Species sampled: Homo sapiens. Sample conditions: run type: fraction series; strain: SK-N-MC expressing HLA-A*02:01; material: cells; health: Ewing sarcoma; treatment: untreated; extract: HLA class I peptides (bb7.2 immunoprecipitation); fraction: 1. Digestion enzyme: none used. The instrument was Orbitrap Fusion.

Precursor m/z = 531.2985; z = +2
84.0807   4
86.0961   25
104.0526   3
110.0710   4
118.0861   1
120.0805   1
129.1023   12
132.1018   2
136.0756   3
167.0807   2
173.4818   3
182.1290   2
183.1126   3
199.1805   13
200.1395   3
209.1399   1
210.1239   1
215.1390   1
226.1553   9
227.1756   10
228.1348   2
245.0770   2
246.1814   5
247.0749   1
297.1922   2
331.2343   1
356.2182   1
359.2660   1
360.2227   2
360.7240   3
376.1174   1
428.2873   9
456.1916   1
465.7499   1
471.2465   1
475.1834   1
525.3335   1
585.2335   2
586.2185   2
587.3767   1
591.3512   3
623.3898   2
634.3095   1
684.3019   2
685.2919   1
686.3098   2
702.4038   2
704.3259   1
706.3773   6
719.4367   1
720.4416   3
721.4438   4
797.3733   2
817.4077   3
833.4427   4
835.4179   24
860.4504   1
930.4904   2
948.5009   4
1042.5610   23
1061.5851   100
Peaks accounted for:
* 132.1018 = y1 +L
* 331.2343 = y3 +KA
* 428.2873 = y4 +P
* 591.3512 = y5 +Y
* 706.3773 = y6 +D
* 835.4179 = y7 +E
* 948.5009 = y8 +L
* 227.1756 = b2 +LL
* 356.2182 = b3 +E
* 471.2465 = b4 +D
* 634.3095 = b5 +Y
* 930.4904 = b8 +PKA
* 465.7499 = b8^2
* 817.4077 = y7-H2O
* 199.1805 = a2
* 1061.5851 = precursor
* 297.1922 = int PKA
* 84.0807 = immonium K-NH3
* 86.0961 = immonium L/I
* 136.0756 = immonium Y
Call: LLEDYPKAL
Assignment confidence: firm, 99%
PTMs: none
Matched intensity: 64%
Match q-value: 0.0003
Protein: Lysine-specific demethylase 6A (KDM6A, O15550)
Residues: 105-113
Organism: Homo sapiens
Observed mass: 1060.582 Da
Residues the ladder does not order: K7-A8